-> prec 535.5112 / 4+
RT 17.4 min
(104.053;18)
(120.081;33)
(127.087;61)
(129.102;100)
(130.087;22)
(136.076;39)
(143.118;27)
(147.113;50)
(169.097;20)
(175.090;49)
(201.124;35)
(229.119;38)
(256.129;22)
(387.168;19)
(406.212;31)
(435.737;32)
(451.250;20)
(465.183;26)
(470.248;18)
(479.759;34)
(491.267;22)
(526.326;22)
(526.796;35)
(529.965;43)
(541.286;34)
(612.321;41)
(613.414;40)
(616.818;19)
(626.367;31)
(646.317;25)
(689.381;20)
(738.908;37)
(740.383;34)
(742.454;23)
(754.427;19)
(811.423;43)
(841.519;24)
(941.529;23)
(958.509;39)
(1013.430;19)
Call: AMNVGHQGEYAGIAQAAHSAR (confidence 90%)
Calculated monoisotopic mass: 2138.0076 Da
Precursor error: +3.8 ppm
Matched intensity: 28%
Backbone bonds with an ion: 7 of 20
Organism: Methanococcus maripaludis
Cleavage: one end was not made by the enzyme
Order not shown by the fragments: A1-M2, N3-A11, G12-I13, H18-R21
Assigned peaks: 175.09 a2, 811.42 y8, 612.32 y6, 136.08 imm(Y), 740.38 y7, 541.29 y5, 406.21 y8 2+, 646.32 y19 3+, 491.27 y10 2+, 104.05 imm(M), 470.25 y4

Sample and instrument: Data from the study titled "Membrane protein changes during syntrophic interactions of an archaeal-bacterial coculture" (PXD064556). Species in the dataset: Nitratidesulfovibrio vulgaris str. Hildenborough and Methanococcus maripaludis S2. Sample details: treatment: monoculture; material: whole cells; medium: CCMA medium, anaerobic, 37 °C; time: stationary phase. Digested with trypsin. MS instrument: Orbitrap Exploris 480 | fragmentation: HCD.